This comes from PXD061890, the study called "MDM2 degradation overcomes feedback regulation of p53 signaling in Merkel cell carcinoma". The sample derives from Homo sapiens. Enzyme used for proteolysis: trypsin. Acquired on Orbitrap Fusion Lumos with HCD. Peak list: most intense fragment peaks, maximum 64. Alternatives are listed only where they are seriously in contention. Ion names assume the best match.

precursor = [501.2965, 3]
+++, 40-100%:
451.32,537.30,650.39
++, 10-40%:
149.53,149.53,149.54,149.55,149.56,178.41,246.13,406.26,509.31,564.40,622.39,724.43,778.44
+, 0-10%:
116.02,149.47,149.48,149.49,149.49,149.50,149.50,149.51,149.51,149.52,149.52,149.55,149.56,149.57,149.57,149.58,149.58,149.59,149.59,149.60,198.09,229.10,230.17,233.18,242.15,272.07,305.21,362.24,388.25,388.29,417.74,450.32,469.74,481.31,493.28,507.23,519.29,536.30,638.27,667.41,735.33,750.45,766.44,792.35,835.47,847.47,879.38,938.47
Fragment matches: 451.32 = y1 +K(tmtpro); 564.40 = y2 +L; 724.43 = y3 +C(cam); 406.26 = b1 +(tmtpro)-T; 537.30 = b2 +M; 650.39 = b3 +L; 778.44 = b4 +Q; 938.47 = b5 +C(cam); 835.47 = y4-NH3; 519.29 = b2-H2O; 509.31 = a2; 622.39 = a3; 750.45 = a4; 242.15 = int. LQ; 305.21 = intact tag
Peptide candidates:
- (tmtpro)-TMLQC(cam)LK(tmtpro) [99%]
Monoisotopic mass: 1500.8653 Da | Bond coverage: 6 of 6 | Measured neutral mass: 1500.868 Da